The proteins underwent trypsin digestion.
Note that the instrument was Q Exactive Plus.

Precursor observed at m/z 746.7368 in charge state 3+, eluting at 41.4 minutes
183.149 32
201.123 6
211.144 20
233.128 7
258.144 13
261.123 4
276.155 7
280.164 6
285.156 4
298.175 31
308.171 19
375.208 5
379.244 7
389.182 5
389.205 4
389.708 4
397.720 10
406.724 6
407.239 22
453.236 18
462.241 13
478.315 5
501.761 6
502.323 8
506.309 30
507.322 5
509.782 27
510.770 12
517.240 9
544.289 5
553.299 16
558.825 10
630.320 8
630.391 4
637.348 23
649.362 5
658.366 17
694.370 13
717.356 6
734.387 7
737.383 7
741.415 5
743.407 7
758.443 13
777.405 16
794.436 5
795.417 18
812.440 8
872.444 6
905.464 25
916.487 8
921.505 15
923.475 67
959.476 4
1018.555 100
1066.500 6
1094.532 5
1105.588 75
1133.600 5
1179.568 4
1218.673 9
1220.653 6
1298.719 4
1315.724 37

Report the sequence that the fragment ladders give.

A precursor at m/z 746.7368 with charge 3+ means a neutral mass of 2237.189 Da.

y series, C-terminal end first, starting from the mass of water plus a proton (19.018):
y2 276.155: +257.137 = possibly E + K, or R + T
y4 502.323: +226.168 = perhaps L/I + L/I
y6 758.443: +256.120 = perhaps Q + Q
y7 921.505: +163.062 = Y
y8 1018.555: +97.050 = P
y9 1105.588: +87.033 = S
y10 1218.673: +113.085 = L/I
y11 1315.724: +97.051 = P
The whole peptide (MH+) lies 922.47 above the last y ion, matching an unresolved gap

b ions: N-terminus first, starting mass one proton (1.007):
b ion 308.171: +307.164 = an unresolved gap
b ion 407.239: +99.068 = V
b ion 506.309: +99.070 = V
b ion 637.348: +131.039 = M
b ion 694.370: +57.022 = G
b ion 795.417: +101.047 = T
b ion 923.475: +128.058 = Q
b ion 1220.653: +297.178 = an unresolved gap

So far the sequence reads [gap 307.164]VVMGTQPLSPY[gap 256.120][gap 226.168][gap 257.137], with masses in place of the unread parts. Read L as L or I.

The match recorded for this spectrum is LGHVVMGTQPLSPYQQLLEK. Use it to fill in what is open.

LGH weighs 307.164, for the gap of 307.164.
QQ weighs 256.117, for the gap of 256.120.
LL weighs 226.168, for the gap of 226.168.
EK weighs 257.138, for the gap of 257.137.
Whole peptide: calculated 2237.188 Da, measured 2237.189.

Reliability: 0.99
Ion assignments: y2 +EK at 276.155, y4 +LL at 502.323, y6 +QQ at 758.443, y7 +Y at 921.505, y8 +P at 1018.555, y8 2+ at 509.782, y9 +S at 1105.588, y9 2+ at 553.299, y10 +L at 1218.673, y11 +P at 1315.724, y11 2+ at 658.366, y16 2+ at 916.487, b3 +LGH at 308.171, b4 +V at 407.239, b5 +V at 506.309, b6 +M at 637.348, b7 +G at 694.370, b8 +T at 795.417, b9 +Q at 923.475, b9 2+ at 462.241, b10 2+ +P at 510.770, b12 +LS at 1220.653, y2-H2O at 258.144, y6-NH3 at 741.415, y9-H2O 2+ at 544.289, y11-H2O 2+ at 649.362, b8-H2O at 777.405, b8-H2O 2+ at 389.205, b9-H2O at 905.464, b9-H2O 2+ at 453.236, b10-H2O 2+ at 501.761, a4 at 379.244, a5 at 478.315, int. PL-CO at 183.149, int. LS at 201.123, int. PL at 211.144, int. PY-CO at 233.128, int. PY at 261.123, int. PLS-H2O at 280.164, int. PLS at 298.175, int. PYQ at 389.182, int. PYQQ at 517.240, int. PYQQL at 630.320, int. PYQQLL at 743.407